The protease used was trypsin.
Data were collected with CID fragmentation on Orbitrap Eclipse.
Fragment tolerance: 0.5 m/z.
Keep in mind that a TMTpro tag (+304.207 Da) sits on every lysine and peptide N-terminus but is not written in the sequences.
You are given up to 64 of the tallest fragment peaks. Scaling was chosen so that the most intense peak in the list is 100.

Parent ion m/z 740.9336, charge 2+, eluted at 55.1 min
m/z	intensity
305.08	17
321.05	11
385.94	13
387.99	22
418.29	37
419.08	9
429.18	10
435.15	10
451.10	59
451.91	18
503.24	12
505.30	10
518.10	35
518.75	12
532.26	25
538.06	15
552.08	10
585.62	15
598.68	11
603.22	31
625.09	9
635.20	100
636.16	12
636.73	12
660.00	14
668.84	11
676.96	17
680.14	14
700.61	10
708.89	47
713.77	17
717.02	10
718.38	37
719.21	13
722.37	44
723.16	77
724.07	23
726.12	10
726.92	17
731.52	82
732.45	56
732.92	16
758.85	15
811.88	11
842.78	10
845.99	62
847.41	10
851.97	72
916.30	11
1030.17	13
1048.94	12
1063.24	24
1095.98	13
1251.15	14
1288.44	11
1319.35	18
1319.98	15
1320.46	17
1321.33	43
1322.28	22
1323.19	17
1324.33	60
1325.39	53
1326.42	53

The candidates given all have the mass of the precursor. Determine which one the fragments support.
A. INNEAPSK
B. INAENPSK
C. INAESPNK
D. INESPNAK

B, sequence INAENPSK.

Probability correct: 0.98
Assignments:
| m/z | ion |
|---|---|
| 418.29 | b1 |
| 451.10 | y1 |
| 451.91 | y1+i |
| 532.26 | b2 |
| 538.06 | y2 |
| 603.22 | b3 |
| 635.20 | y3 |
| 636.16 | y3+i |
| 731.52 | parent-18^2 |
| 1063.24 | y7 |